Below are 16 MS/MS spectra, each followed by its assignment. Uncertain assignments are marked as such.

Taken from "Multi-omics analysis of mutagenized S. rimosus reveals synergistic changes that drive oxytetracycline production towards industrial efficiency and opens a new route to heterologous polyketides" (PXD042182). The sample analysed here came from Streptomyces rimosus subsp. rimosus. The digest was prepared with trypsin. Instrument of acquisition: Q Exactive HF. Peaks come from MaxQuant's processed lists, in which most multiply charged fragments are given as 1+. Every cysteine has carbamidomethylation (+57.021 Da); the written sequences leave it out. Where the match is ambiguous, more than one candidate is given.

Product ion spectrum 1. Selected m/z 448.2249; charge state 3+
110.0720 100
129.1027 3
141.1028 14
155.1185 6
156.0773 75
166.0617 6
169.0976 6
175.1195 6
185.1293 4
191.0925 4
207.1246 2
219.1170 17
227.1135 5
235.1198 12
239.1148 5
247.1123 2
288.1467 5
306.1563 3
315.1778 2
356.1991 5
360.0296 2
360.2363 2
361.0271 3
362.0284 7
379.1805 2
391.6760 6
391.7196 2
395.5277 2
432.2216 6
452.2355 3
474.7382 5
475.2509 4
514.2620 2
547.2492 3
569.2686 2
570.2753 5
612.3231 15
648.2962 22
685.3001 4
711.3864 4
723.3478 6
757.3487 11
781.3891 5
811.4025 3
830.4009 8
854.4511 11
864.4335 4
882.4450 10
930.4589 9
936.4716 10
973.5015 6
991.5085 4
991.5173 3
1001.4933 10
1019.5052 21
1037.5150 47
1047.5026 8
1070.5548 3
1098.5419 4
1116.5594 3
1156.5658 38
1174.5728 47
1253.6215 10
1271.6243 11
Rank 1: APHTGRPGPTGSAH (prob. 0.99)
Elemental formula: C56H87N21O18
Error: -0.7 ppm
Bonds covered: 8 of 13
Protein: Molybdopterin adenylyltransferase (mog, A0ABY3Z554)
Organism: Streptomyces rimosus
Measured neutral mass: 1341.653 Da
Fragment ions: 156.0773 y1+, 227.1135 y2+, 569.2686 y6+, 723.3478 y8+, 936.4716 y10+, 1037.5150 y11+, 1174.5728 y12+, 1271.6243 y13+, 169.0976 b2+, 306.1563 b3+, 1116.5594 b12+, 1019.5052 y11-H2O+, 1156.5658 y12-H2O+, 1253.6215 y13-H2O+, 288.1467 b3-H2O+, 1098.5419 b12-H2O+, 141.1028 a2+, 207.1246 int PH-CO, 235.1198 int PH, 239.1148 int HT, 315.1778 int TGR, 452.2355 int HTGR, 110.0720 immonium H

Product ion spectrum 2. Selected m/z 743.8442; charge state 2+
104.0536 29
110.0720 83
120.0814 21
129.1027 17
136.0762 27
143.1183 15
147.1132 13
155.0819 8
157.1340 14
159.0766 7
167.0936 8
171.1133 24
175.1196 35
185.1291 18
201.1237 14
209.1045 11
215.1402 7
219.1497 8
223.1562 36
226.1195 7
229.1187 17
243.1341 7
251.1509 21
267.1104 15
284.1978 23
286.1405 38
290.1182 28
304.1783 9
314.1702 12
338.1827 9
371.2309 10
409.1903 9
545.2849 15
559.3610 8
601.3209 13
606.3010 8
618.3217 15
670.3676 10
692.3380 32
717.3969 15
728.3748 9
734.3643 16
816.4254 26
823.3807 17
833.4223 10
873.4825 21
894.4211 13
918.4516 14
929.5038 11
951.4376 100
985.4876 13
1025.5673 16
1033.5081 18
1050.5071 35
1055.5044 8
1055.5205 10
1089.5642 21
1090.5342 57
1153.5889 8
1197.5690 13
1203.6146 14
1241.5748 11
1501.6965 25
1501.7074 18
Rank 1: TGMFVGAMPQEYR (prob. 0.99)
Elemental formula: C65H99N17O19S2
Error: -0.4 ppm
Bonds covered: 9 of 12
Protein: Erythronolide synthase, modules 1 and 2 (eryA4, A0ABY3YT70)
Organism: Streptomyces rimosus
Measured neutral mass: 1485.674 Da
Fragment ions: 175.1196 y1+, 338.1827 y2+, 692.3380 y5+, 823.3807 y6+, 894.4211 y7+, 951.4376 y8+, 1050.5071 y9+, 1197.5690 y10+, 159.0766 b2+, 290.1182 b3+, 104.0536 immonium M, 120.0814 immonium F, 136.0762 immonium Y

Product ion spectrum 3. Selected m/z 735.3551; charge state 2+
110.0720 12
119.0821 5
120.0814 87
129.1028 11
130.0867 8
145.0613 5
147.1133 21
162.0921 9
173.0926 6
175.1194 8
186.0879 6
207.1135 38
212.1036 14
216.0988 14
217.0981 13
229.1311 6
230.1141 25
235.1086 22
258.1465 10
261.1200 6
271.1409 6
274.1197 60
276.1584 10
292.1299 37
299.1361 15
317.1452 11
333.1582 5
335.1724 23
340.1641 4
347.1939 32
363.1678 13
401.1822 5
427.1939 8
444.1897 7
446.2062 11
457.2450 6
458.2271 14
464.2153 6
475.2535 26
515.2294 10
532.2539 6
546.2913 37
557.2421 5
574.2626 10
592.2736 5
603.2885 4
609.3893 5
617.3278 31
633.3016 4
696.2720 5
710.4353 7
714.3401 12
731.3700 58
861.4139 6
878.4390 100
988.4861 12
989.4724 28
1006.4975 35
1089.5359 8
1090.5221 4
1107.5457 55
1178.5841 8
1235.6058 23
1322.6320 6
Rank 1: FSGATQFNAAQAEK (prob. 0.99)
Elemental formula: C64H96N18O22
Error: +0.7 ppm
Bonds covered: 13 of 13
Protein: DUF732 domain-containing protein (SRIMR7_07760, A0ABY3Z0K9)
Organism: Streptomyces rimosus
Measured neutral mass: 1468.696 Da
Fragment ions: 147.1133 y1+, 276.1584 y2+, 347.1939 y3+, 475.2535 y4+, 546.2913 y5+, 617.3278 y6+, 731.3700 y7+, 878.4390 y8+, 1006.4975 y9+, 1107.5457 y10+, 1178.5841 y11+, 1235.6058 y12+, 1322.6320 y13+, 235.1086 b2+, 292.1299 b3+, 363.1678 b4+, 464.2153 b5+, 592.2736 b6+, 129.1028 y1-H2O+, 130.0867 y1-NH3+, 258.1465 y2-H2O+, 457.2450 y4-H2O+, 458.2271 y4-NH3+, 714.3401 y7-NH3+, 861.4139 y8-NH3+, 988.4861 y9-H2O+, 989.4724 y9-NH3+, 1089.5359 y10-H2O+, 1090.5221 y10-NH3+, 217.0981 b2-H2O+, 274.1197 b3-H2O+, 446.2062 b5-H2O+, 574.2626 b6-H2O+, 207.1135 a2+, 335.1724 a4+, 145.0613 int SG, 173.0926 int AT, 186.0879 int NA, 212.1036 int TQ-H2O, 216.0988 int SGA, 230.1141 int TQ, 271.1409 int AAQ, 317.1452 int SGAT, 333.1582 int FNA, 120.0814 immonium F

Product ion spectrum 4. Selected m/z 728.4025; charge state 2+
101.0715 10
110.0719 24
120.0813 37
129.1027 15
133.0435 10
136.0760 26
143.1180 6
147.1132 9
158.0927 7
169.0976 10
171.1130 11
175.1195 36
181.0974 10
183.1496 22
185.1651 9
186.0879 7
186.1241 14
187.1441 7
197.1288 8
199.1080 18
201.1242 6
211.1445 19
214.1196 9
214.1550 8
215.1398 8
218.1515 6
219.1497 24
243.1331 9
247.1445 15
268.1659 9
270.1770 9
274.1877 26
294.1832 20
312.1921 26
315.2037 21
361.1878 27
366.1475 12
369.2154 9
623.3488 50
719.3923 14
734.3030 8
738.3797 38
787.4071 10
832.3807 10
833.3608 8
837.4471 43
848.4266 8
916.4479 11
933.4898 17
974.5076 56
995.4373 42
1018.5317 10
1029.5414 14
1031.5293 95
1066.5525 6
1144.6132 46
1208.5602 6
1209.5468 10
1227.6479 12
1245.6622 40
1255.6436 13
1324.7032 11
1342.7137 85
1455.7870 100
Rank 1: LPTLGHVDYATLR (prob. 0.99)
Elemental formula: C66H106N18O19
Error: +1.6 ppm
Bonds covered: 9 of 12
Protein: Methionine synthase (metH, A0ABY3Z9Q1)
Organism: Streptomyces rimosus
Measured neutral mass: 1454.790 Da
Fragment ions: 175.1195 y1+, 623.3488 y5+, 738.3797 y6+, 837.4471 y7+, 974.5076 y8+, 1031.5293 y9+, 1144.6132 y10+, 1245.6622 y11+, 1342.7137 y12+, 211.1445 b2+, 312.1921 b3+, 158.0927 y1-NH3+, 1227.6479 y11-H2O+, 1324.7032 y12-H2O+, 294.1832 b3-H2O+, 183.1496 a2+, 719.3923 precursor-H2O++, 143.1180 int LG-CO, 171.1130 int LG, 181.0974 int PT-H2O, 187.1441 int TL-CO, 197.1288 int TL-H2O, 199.1080 int PT, 215.1398 int TL, 369.2154 int PTLG, 110.0719 immonium H, 136.0760 immonium Y

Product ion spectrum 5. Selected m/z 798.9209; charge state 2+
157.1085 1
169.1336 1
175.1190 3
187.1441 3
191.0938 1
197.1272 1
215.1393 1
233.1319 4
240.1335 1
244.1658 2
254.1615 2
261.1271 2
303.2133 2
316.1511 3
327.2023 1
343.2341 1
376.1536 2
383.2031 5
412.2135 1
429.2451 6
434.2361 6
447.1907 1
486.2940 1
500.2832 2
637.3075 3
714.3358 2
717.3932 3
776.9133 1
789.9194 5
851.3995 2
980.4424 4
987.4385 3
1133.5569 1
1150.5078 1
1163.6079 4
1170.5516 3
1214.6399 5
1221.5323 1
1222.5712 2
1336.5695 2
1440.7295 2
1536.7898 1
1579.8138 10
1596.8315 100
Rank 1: RPEPPGTTVIDTTGR (prob. 0.90)
Elemental formula: C67H113N21O24
Error: +0.3 ppm
Bonds covered: 5 of 14
Protein: ATP-binding protein (SRIMR7_37945, A0ABY3ZCD8)
Organism: Streptomyces rimosus
Measured neutral mass: 1595.827 Da
Fragment ions: 175.1190 y1+, 434.2361 y4+, 1214.6399 y12+, 1440.7295 y14+, 254.1615 b2+, 383.2031 b3+, 1163.6079 b11+, 157.1085 y1-H2O+, 789.9194 precursor-H2O++, 1596.8315 precursor+

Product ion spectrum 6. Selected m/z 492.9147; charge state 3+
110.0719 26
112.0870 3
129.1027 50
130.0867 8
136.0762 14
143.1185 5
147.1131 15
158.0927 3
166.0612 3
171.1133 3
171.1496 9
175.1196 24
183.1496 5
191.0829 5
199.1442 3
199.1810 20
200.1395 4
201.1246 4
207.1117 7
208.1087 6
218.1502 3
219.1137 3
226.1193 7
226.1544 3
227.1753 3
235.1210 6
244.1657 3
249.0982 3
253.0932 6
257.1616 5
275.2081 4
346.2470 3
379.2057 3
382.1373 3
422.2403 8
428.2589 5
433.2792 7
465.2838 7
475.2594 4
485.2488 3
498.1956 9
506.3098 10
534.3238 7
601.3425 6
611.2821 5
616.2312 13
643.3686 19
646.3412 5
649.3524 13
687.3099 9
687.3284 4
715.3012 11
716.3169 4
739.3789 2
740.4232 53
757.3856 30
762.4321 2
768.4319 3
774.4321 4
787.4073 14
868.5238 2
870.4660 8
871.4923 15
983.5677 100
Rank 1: AYDHEVIDTSAKK (prob. 0.99)
Elemental formula: C64H101N17O23
Error: -2.3 ppm
Bonds covered: 8 of 12
Protein: Small ribosomal subunit protein uS10 (rpsJ, A0ABY3Z450)
Organism: Streptomyces rimosus
Measured neutral mass: 1475.722 Da
Fragment ions: 147.1131 y1+, 275.2081 y2+, 346.2470 y3+, 433.2792 y4+, 534.3238 y5+, 649.3524 y6+, 762.4321 y7+, 616.2312 b5+, 715.3012 b6+, 129.1027 y1-H2O+, 130.0867 y1-NH3+, 207.1117 a2+, 687.3099 a6+, 110.0719 immonium H, 136.0762 immonium Y

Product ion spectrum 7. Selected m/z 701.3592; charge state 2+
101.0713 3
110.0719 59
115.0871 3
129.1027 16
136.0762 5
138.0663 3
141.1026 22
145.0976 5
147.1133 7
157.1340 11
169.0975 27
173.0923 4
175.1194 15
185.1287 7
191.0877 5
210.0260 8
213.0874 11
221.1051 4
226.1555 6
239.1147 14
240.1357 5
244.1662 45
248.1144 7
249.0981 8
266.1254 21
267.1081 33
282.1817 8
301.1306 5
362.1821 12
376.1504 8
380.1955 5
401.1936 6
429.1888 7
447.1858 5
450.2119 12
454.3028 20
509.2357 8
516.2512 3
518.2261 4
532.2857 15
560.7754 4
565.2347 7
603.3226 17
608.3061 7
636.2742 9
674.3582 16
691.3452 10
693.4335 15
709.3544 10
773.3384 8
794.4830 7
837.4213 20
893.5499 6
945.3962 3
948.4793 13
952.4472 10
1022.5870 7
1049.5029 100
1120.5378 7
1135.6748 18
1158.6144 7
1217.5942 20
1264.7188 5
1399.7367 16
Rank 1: AALPAPDYAAASAGR (prob. 0.80); else none of these (prob. 0.20)
Measured neutral mass: 1400.704 Da
Fragment ions: 175.1194 y1+, 532.2857 y6+, 603.3226 y7+, 1049.5029 y11+, 516.2512 y11-H2O++, 115.0871 a2+, 136.0762 immonium Y

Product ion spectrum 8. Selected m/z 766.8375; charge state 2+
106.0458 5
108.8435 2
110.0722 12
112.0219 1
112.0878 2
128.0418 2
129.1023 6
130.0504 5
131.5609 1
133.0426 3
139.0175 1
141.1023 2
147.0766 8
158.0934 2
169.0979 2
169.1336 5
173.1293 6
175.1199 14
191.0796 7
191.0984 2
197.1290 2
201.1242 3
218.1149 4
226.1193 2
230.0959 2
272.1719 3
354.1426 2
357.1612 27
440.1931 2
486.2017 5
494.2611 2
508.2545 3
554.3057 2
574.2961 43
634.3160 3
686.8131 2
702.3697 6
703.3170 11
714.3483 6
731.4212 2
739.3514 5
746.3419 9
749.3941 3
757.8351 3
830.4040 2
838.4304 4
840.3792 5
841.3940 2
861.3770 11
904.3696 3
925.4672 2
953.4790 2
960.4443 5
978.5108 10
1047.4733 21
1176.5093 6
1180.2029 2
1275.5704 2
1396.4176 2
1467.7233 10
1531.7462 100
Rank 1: CPVESVDGDPSGTGR (prob. 0.99)
Elemental formula: C60H97N19O26S
Error: +2.1 ppm
Bonds covered: 9 of 14
Protein: Respiratory nitrate reductase 2 beta chain (narY2, A0ABY3ZD25)
Organism: Streptomyces rimosus
Measured neutral mass: 1531.660 Da
Fragment ions: 175.1199 y1+, 574.2961 y6+, 746.3419 y8+, 861.3770 y9+, 960.4443 y10+, 1047.4733 y11+, 1176.5093 y12+, 1275.5704 y13+, 686.8131 y14++, 357.1612 b3+, 486.2017 b4+, 158.0934 y1-NH3+, 133.0426 a1+, 230.0959 a2+, 757.8351 precursor-H2O++, 112.0878 immonium R-NH3

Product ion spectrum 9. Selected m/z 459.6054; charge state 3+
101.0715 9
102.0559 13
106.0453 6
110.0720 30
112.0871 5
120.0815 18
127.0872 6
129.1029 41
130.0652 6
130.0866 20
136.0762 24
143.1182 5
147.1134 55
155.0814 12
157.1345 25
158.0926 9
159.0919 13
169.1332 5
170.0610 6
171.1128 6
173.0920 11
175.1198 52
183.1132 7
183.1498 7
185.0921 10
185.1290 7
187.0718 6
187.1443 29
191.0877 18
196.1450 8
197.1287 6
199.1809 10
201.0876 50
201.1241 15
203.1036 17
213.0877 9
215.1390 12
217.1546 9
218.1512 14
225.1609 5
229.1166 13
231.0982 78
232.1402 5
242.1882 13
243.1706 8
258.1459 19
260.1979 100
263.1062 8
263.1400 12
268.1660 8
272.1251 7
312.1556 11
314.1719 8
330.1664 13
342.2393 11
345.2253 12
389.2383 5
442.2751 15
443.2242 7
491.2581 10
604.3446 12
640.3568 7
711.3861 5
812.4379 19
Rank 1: AIGPLLTAGHASLR (prob. 0.90)
Elemental formula: C61H105N19O17
Error: +0.6 ppm
Bonds covered: 5 of 13
Protein: Galactokinase (galK, A0ABY3ZA23)
Organism: Streptomyces rimosus
Measured neutral mass: 1375.794 Da
Fragment ions: 175.1198 y1+, 640.3568 y6+, 711.3861 y7+, 812.4379 y8+, 185.1290 b2+, 158.0926 y1-NH3+, 157.1345 a2+, 110.0720 immonium H, 112.0871 immonium R-NH3

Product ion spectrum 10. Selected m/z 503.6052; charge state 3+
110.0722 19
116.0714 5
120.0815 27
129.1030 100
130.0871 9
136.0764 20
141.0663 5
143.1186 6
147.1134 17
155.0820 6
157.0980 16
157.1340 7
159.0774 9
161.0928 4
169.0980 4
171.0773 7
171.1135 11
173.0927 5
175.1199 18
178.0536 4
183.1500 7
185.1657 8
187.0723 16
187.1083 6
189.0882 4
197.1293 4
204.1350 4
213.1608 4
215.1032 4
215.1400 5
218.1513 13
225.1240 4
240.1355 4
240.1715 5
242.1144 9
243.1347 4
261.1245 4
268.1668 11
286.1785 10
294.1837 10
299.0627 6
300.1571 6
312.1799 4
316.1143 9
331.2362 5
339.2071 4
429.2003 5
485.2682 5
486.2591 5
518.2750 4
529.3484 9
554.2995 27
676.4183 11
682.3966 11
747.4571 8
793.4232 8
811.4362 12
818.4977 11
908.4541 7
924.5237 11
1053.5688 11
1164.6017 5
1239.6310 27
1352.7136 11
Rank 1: GVLGEELEKPYFK (prob. 0.99)
Elemental formula: C71H109N15O21
Error: +1.0 ppm
Bonds covered: 9 of 12
Protein: Uracil-DNA glycosylase (ung2, A0ABY3ZB94)
Organism: Streptomyces rimosus
Measured neutral mass: 1507.794 Da
Fragment ions: 147.1134 y1+, 294.1837 y2+, 554.2995 y4+, 682.3966 y5+, 811.4362 y6+, 924.5237 y7+, 1053.5688 y8+, 1239.6310 y10+, 1352.7136 y11+, 157.0980 b2+, 130.0871 y1-NH3+, 793.4232 y6-H2O+, 1164.6017 y9-H2O+, 518.2750 b10-NH3++, 129.1030 a2+, 143.1186 int LG-CO, 159.0774 int GE-CO, 171.1135 int LG, 185.1657 int VL-CO, 187.0723 int GE, 213.1608 int VL, 215.1400 int EL-CO, 225.1240 int EL-H2O, 243.1347 int EL, 261.1245 int PY, 300.1571 int LGE, 316.1143 int GEE, 429.2003 int LGEE, 120.0815 immonium F, 136.0764 immonium Y

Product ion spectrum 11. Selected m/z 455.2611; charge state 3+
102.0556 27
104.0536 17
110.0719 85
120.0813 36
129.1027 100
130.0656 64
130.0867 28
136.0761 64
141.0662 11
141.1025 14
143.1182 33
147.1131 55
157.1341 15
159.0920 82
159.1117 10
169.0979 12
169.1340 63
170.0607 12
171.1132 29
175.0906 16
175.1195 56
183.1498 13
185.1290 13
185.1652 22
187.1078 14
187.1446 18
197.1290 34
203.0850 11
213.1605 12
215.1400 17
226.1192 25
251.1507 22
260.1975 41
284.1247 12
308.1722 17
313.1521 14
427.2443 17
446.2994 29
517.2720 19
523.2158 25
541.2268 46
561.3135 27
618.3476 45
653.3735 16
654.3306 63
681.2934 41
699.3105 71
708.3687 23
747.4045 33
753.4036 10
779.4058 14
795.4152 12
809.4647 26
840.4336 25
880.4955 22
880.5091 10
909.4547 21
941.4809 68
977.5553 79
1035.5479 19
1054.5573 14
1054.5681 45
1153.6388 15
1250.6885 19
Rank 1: LPVLTSVHNLDR (prob. 0.99)
Elemental formula: C60H102N18O18
Error: -0.3 ppm
Bonds covered: 9 of 11
Protein: ATP-dependent Clp protease ATP-binding subunit ClpX (clpX, A0ABY3Z8K5)
Organism: Streptomyces rimosus
Measured neutral mass: 1362.761 Da
Fragment ions: 175.1195 y1+, 517.2720 y4+, 654.3306 y5+, 753.4036 y6+, 840.4336 y7+, 941.4809 y8+, 1054.5681 y9+, 1153.6388 y10+, 1250.6885 y11+, 183.1498 a2+, 110.0719 immonium H

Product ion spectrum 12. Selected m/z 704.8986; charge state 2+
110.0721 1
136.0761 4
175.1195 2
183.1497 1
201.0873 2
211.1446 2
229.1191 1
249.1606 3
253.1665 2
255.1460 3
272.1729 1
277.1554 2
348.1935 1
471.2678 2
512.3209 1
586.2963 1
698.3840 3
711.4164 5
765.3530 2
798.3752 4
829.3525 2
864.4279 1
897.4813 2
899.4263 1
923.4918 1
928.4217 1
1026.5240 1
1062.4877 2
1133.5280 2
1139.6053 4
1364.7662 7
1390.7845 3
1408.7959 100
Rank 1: LRLEGEPGALTPR (prob. 0.90)
Elemental formula: C61H105N19O19
Error: -0.5 ppm
Bonds covered: 7 of 12
Protein: Transcription termination factor Rho (rho, A0ABY3YY75)
Organism: Streptomyces rimosus
Measured neutral mass: 1407.783 Da
Fragment ions: 175.1195 y1+, 272.1729 y2+, 711.4164 y7+, 897.4813 y9+, 1026.5240 y10+, 1139.6053 y11+, 512.3209 b4+, 698.3840 b6+, 923.4918 b9+, 255.1460 y2-NH3+, 253.1665 b2-NH3+, 1408.7959 precursor+

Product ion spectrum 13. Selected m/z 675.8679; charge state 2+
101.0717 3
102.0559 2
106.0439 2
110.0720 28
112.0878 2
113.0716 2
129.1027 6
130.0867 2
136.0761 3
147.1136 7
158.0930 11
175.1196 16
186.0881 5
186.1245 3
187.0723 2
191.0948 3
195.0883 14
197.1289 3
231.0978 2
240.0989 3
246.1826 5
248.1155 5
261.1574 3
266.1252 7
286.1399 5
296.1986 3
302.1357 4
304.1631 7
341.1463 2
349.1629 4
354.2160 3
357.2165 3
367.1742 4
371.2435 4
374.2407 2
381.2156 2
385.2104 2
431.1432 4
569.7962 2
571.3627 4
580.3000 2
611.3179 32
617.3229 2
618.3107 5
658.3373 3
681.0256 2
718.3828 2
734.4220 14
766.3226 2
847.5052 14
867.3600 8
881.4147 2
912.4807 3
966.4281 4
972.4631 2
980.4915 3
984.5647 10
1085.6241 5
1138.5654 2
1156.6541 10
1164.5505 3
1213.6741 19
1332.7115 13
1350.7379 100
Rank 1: HGATHLYSLPVR (prob. 0.99)
Elemental formula: C61H95N19O16
Error: +0.6 ppm
Bonds covered: 9 of 11
Protein: Long-chain-fatty-acid--CoA ligase (lcfB1, A0ABY3YSN3)
Organism: Streptomyces rimosus
Measured neutral mass: 1349.721 Da
Fragment ions: 175.1196 y1+, 371.2435 y3+, 571.3627 y5+, 734.4220 y6+, 847.5052 y7+, 984.5647 y8+, 1085.6241 y9+, 1156.6541 y10+, 1213.6741 y11+, 195.0883 b2+, 266.1252 b3+, 367.1742 b4+, 617.3229 b6+, 980.4915 b9+, 158.0930 y1-NH3+, 354.2160 y3-NH3+, 248.1155 b3-H2O+, 349.1629 b4-H2O+, 1350.7379 precursor+, 110.0720 immonium H, 112.0878 immonium R-NH3, 136.0761 immonium Y

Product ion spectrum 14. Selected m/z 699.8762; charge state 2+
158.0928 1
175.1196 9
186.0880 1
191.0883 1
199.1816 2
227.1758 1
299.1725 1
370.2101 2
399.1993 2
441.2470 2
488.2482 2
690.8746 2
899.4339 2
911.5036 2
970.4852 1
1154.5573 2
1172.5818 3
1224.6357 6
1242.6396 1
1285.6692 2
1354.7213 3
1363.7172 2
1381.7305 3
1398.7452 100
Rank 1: LLGQAGTGGRPTDR (prob. 0.90)
Elemental formula: C57H99N21O20
Error: +0.2 ppm
Bonds covered: 4 of 13
Protein: Uncharacterized protein (SRIMR7_09950, A0ABY3YWQ1)
Organism: Streptomyces rimosus
Measured neutral mass: 1397.738 Da
Fragment ions: 175.1196 y1+, 488.2482 y4+, 1172.5818 y12+, 1285.6692 y13+, 227.1758 b2+, 911.5036 b10+, 1224.6357 b13+, 158.0928 y1-NH3+, 899.4339 y9-NH3+, 199.1816 a2+, 690.8746 precursor-H2O++, 1398.7452 precursor+, 299.1725 int LGQ, 370.2101 int LGQA

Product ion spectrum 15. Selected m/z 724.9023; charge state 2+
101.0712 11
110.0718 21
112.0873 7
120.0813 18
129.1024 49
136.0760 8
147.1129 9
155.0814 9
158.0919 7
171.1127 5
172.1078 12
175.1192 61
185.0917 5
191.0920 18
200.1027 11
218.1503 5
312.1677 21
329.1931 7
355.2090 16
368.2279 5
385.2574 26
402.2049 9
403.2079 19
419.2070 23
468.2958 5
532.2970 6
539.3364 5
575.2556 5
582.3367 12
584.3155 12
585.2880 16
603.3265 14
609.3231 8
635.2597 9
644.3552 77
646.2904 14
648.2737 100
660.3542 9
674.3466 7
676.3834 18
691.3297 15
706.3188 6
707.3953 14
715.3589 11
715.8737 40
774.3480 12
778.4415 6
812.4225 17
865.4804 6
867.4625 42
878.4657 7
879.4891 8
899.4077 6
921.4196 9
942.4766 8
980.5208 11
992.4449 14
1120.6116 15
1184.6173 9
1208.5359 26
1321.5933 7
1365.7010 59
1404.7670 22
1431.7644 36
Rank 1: LTGPGRPSVPSAPGR (prob. 0.90)
Elemental formula: C62H105N21O19
Error: +0.3 ppm
Bonds covered: 4 of 14
Protein: ADP-heptose--LPS heptosyltransferase 2 (rfaF, A0ABY3YXF3)
Organism: Streptomyces rimosus
Measured neutral mass: 1447.790 Da
Fragment ions: 175.1192 y1+, 329.1931 y3+, 584.3155 y6+, 867.4625 y9+, 582.3367 b6+, 1120.6116 b12+, 158.0919 y1-NH3+, 312.1677 y3-NH3+, 609.3231 y13-NH3++, 112.0873 immonium R-NH3

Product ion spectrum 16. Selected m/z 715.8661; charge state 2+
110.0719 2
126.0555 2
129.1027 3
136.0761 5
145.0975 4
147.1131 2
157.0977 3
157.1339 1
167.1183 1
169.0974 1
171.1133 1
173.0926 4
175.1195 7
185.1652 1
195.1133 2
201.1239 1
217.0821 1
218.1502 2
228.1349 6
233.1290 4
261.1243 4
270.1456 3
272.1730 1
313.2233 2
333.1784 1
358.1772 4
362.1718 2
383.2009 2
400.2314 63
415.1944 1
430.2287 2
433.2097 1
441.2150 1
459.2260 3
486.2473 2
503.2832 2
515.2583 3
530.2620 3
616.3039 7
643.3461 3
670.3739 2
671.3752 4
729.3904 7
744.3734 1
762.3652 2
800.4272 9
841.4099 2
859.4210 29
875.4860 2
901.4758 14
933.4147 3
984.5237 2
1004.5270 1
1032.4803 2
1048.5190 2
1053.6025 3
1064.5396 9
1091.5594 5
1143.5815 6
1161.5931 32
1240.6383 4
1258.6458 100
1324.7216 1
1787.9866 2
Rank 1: TAPPYTALTDPAGR (prob. 0.99)
Elemental formula: C63H99N17O21
Error: -1.7 ppm
Bonds covered: 10 of 13
Protein: Glyoxalase-like domain protein (SRIMR7_01140, A0ABY3YSU9)
Organism: Streptomyces rimosus
Measured neutral mass: 1429.718 Da
Fragment ions: 175.1195 y1+, 400.2314 y4+, 515.2583 y5+, 616.3039 y6+, 729.3904 y7+, 800.4272 y8+, 901.4758 y9+, 1064.5396 y10+, 1161.5931 y11+, 1258.6458 y12+, 173.0926 b2+, 270.1456 b3+, 530.2620 b5+, 383.2009 y4-NH3+, 1143.5815 y11-H2O+, 1240.6383 y12-H2O+, 145.0975 a2+, 167.1183 int PP-CO, 169.0974 int AP, 195.1133 int PP, 217.0821 int TD, 233.1290 int PY-CO, 261.1243 int PY, 358.1772 int PPY, 362.1718 int PYT, 433.2097 int PYTA, 459.2260 int PPYT, 643.3461 int PPYTAL, 136.0761 immonium Y